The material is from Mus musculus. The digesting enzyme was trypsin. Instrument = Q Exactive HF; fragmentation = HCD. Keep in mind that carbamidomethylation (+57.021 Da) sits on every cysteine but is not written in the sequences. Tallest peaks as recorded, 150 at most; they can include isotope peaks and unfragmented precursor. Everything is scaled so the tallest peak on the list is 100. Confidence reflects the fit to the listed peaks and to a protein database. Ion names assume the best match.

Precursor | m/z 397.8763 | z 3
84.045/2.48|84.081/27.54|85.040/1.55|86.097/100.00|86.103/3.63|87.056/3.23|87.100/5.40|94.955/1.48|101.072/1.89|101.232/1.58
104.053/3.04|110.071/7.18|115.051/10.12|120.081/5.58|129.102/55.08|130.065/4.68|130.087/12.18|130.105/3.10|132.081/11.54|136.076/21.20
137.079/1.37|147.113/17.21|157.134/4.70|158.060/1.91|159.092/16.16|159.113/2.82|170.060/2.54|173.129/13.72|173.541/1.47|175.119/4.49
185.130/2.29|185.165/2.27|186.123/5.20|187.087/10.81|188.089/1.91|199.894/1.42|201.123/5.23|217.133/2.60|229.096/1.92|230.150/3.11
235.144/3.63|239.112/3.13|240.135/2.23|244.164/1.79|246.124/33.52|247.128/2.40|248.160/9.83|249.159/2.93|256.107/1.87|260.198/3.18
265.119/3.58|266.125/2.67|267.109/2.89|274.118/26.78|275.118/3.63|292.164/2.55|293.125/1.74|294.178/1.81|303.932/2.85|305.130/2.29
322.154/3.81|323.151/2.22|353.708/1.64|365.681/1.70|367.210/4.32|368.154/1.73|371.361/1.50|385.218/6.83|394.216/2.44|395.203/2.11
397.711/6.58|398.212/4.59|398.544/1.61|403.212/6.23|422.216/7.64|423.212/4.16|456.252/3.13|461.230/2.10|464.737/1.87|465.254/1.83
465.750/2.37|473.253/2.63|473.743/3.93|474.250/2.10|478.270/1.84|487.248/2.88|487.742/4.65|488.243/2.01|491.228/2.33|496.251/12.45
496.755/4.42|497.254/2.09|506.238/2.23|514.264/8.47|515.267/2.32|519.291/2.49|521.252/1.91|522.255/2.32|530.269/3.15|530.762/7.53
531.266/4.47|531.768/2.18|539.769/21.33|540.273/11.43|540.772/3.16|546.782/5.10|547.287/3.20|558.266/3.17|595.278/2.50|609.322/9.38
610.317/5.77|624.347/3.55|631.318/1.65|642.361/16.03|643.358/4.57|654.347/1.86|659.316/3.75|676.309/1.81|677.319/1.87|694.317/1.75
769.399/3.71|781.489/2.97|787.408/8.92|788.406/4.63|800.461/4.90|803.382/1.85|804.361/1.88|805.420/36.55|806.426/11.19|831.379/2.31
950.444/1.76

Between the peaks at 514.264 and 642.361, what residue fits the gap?
Spacing 128.097 -> lysine (K), residue mass 128.095.

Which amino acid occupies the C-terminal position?
Lysine, written K.

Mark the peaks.
86.10 Imm-L/I, 129.10 y1-H2O, 805.42 y6, 246.12 SW-CO internal, 84.08 Imm-K-NH3, 274.12 SW internal, 539.77 y8++, 136.08 Imm-Y, 147.11 y1, 159.09 Imm-W, 642.36 y5, 173.13 a2, 496.25 y7++, 130.09 y1-NH3, 540.27 y8++ isotope, 806.43 y6 isotope, 248.16 y2, 787.41 y6-H2O, 514.26 y4, 530.76 y8-H2O++, 110.07 Imm-H, 385.22 y3, 403.21 y6++, 87.10 Imm-L/I isotope, 201.12 b2, 487.74 y7-NH3++, 788.41 y6-H2O isotope, 643.36 y5 isotope, 531.27 y8-H2O++ isotope, 496.76 y7++ isotope, 367.21 y3-H2O, 624.35 y5-H2O, 558.27 YKEH internal, 540.77 y8++ 2nd isotope, 239.11 HT internal, 230.15 y2-H2O, 130.11 y1-H2O isotope, 267.11 EH internal, 487.25 y7-H2O++, 292.16 YK internal, 84.05 Imm-E-H2O, 247.13 SW-CO internal isotope, 515.27 y4 isotope, 531.77 y8-H2O++ 2nd isotope, 395.20 b6-H2O++, 497.25 y7++ 2nd isotope, 488.24 y7-NH3++ isotope, 256.11 SW-H2O internal, 368.15 EHT internal, 137.08 Imm-Y isotope

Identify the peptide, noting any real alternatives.
1) ISWYKEHTK [almost certain]